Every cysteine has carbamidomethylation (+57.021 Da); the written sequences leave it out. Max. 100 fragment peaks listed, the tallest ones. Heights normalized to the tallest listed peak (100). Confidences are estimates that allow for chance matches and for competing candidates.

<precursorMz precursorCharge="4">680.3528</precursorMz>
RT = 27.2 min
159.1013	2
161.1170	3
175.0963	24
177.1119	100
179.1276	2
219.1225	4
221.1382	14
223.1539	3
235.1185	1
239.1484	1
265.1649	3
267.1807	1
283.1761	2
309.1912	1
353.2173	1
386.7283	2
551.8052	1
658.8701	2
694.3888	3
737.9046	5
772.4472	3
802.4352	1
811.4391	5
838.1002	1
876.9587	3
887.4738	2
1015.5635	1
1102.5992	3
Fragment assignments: [(386.7283, "y6 2+"), (551.8052, "y9 2+"), (658.8701, "y11 2+"), (694.3888, "y12 2+"), (737.9046, "y13 2+"), (772.4472, "y6"), (802.4352, "y14-H2O 2+"), (811.4391, "y14 2+"), (876.9587, "y15 2+"), (887.4738, "y7"), (1015.5635, "y8"), (1102.5992, "y9")]
Proposed peptide: STPHGKQVMMFSATLSKDIRPVCK (0.90)
Mods: only the fixed ones
Calculated monoisotopic mass: 2717.3815 Da
Precursor mass error: +0.2 ppm
Explained intensity: 16%
Cleavages seen: 9 of 23
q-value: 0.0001

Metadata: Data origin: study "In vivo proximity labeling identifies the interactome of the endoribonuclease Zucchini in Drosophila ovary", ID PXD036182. organism=Drosophila melanogaster. Conditions of this sample: material: ovary; genotype: transgenic Zucchini-TurboID; treatment: bait: Zucchini-TurboID; extract: streptavidin-enriched biotinylated peptides. Enzymatic digestion was performed using trypsin. Mass spectrometer: Orbitrap Eclipse. Fragmentation method: HCD.